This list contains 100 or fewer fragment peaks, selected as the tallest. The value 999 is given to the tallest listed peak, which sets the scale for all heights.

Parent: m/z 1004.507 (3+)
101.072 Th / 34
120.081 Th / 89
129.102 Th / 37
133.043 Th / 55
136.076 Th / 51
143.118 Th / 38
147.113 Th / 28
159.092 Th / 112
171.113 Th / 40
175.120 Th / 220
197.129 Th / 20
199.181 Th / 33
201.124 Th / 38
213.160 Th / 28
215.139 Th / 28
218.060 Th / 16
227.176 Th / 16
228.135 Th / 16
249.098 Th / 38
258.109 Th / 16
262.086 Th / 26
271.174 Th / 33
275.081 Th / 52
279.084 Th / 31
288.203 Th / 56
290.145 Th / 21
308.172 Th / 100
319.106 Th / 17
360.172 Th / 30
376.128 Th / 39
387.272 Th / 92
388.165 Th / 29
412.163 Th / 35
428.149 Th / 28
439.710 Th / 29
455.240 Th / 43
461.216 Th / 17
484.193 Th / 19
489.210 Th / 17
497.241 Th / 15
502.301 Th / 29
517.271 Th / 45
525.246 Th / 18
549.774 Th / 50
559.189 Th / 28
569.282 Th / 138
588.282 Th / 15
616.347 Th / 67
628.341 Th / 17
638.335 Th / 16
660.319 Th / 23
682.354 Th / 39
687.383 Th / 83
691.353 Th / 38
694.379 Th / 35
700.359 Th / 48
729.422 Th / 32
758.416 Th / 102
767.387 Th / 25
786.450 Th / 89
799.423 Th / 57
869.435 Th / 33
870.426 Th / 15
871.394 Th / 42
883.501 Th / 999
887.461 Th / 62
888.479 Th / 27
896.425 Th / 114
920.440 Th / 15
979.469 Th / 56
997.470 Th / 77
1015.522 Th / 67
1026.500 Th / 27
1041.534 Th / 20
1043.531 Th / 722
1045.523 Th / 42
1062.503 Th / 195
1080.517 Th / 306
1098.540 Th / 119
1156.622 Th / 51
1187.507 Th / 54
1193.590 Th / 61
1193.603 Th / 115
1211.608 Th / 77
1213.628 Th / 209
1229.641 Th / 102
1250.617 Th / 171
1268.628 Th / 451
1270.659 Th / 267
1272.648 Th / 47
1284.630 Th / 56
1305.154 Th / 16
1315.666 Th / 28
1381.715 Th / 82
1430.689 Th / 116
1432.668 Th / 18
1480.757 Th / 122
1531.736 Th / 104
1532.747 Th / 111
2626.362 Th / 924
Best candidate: (cam)-IHFNPTETTIGIVTC(cam)GGIC(cam)PGLNDVIR (tentative, 60%); else IH(cam)FNPTETTIGIVTC(cam)GGIC(cam)PGLNDVIR (doubtful, 30%)
Protein match: ATP-dependent 6-phosphofructokinase (pfk, O15648)
Peaks accounted for (best match): Imm-F (120.081); Imm-C(cam) (133.043); a1 (143.118); b1 (171.113); y1 (175.120); internal TI-H2O (197.129); internal VT (201.124); internal IV (213.160); internal TI (215.139); internal C(cam)G (218.060); internal LN (228.135); internal TC(cam) (262.086); y2-NH3 (271.174); internal C(cam)GG (275.081); y2 (288.203); b2 (308.172); internal TC(cam)G (319.106); internal TC(cam)GG (376.128); y3 (387.272); internal C(cam)GGI (388.165); b7-H2O²⁺ (439.710); b3 (455.240); y4 (502.301); b9²⁺ (549.774); b4 (569.282); y5 (616.347); b12-H2O²⁺ (682.354); b12²⁺ (691.353); y6 (729.422); b6 (767.387); y7 (786.450); y8 (883.501); b7 (896.425); b8-H2O (979.469); b8 (997.470); y9-NH3 (1026.500); y9 (1043.531); b9-H2O (1080.517); y10 (1156.622); b10-H2O (1193.590); b10 (1211.608); y11 (1213.628); b11-H2O (1250.617); b11 (1268.628); y12 (1270.659); b12 (1381.715); y13 (1430.689); y14 (1531.736); y14 iso1 (1532.747)

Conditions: The origin of the sample is Trypanosoma brucei. The sample: material: cells; time: bloodstream form. The enzyme used for digestion was trypsin. The mass spectrometer was Q Exactive. Processing: isotope clusters collapsed and converted to charge 1; other peaks left as measured.